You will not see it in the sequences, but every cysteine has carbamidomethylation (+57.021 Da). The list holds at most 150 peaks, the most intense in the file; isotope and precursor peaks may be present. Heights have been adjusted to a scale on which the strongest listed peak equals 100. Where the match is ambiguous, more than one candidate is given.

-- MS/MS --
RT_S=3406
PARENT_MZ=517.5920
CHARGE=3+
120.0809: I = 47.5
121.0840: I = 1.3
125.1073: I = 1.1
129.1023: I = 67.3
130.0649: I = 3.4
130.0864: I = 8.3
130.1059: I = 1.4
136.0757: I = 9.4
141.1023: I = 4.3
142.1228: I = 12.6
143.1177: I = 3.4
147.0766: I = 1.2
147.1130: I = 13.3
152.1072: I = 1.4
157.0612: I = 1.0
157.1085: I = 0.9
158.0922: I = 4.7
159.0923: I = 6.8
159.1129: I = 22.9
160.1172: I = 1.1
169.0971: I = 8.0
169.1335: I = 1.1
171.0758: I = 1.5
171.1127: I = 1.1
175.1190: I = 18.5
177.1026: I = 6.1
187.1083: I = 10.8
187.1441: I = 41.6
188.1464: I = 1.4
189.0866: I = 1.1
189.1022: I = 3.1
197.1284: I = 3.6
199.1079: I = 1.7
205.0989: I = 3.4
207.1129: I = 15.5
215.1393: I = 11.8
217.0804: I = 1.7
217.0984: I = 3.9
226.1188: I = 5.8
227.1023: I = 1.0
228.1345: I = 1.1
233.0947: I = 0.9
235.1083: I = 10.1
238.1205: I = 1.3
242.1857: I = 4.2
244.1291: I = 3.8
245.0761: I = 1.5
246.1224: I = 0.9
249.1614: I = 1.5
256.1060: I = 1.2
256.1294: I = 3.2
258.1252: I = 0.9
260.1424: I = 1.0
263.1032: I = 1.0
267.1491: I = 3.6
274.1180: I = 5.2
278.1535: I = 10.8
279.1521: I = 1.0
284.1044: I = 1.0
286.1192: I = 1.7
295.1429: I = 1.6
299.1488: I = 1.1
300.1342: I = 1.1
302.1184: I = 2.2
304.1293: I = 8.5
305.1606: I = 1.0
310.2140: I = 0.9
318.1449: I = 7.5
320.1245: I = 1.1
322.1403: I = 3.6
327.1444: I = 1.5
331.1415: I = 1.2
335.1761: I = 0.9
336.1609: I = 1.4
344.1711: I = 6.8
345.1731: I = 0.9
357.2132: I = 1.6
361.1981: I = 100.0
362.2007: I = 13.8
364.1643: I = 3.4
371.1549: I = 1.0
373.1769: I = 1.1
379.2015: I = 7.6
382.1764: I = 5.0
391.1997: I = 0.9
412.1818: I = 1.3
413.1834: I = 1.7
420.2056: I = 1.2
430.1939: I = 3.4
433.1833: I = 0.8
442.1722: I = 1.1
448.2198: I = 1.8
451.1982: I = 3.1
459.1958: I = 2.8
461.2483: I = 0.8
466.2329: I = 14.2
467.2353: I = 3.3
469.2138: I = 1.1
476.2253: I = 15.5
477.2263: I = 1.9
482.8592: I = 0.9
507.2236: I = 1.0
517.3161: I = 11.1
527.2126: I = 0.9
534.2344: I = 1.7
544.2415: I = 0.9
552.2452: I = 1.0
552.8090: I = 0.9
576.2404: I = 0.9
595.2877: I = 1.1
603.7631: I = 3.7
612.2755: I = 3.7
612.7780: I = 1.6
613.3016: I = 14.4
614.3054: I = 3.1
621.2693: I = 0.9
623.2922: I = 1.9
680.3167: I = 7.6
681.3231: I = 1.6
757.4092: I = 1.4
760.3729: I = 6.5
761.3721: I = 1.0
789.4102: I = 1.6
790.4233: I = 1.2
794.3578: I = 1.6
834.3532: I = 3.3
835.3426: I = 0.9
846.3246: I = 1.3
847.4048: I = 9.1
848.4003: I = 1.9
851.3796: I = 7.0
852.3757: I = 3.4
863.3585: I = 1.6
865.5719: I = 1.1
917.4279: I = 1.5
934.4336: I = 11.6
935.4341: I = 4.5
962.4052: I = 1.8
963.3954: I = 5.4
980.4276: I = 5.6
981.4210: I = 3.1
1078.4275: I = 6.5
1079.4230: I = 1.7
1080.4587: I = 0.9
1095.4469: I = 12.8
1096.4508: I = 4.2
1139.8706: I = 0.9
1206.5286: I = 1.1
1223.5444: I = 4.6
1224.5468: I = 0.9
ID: ITIKDEGNGFDWR [secure, 99%]
Mods: none; Chemical formula: C69H103N19O22; Mass error: +1.1 ppm; Explained intensity: 49%; Bonds covered: 11 of 12; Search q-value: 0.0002; Neutral mass: 1549.754 Da
Matched peaks:
ion	m/z
y1	175.1190
y2	361.1981
y3	476.2253
y4	623.2922
y5	680.3167
y6	794.3578
y7	851.3796
y8	980.4276
y9	1095.4469
y10	1223.5444
y10^2+	612.2755
b2	215.1393
b7	757.4092
y1-H2O	157.1085
y1-NH3	158.0922
y2-NH3	344.1711
y3-NH3	459.1958
y7-NH3	834.3532
y8-H2O	962.4052
y8-NH3	963.3954
y9-NH3	1078.4275
y10-NH3	1206.5286
y10-NH3^2+	603.7631
b2-H2O	197.1284
b3-H2O	310.2140
a2	187.1441
int. GF-CO	177.1026
int. GF	205.0989
int. DE-CO	217.0804
int. FD-CO	235.1083
int. IK	242.1857
int. KD	244.1291
int. DE	245.0761
int. FD	263.1032
int. GFD	320.1245
int. IKD	357.2132
int. KDEG	430.1939
imm. F	120.0809
imm. W	159.0923
imm. F 13C	121.0840
a2 13C	188.1464
y2-NH3 13C	345.1731
y2 13C	362.2007
y3 13C	477.2263
y10^2+ 13C	612.7780
y5 13C	681.3231
y7 13C	852.3757
y9-NH3 13C	1079.4230
y9 13C	1096.4508
y10 13C	1224.5468

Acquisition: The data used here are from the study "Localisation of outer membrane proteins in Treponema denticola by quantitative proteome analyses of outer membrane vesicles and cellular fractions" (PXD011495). Sample from Treponema denticola ATCC 35405. Recorded for this sample: strain: ATCC 35405. Digestion was done with trypsin. Instrument = Q Exactive.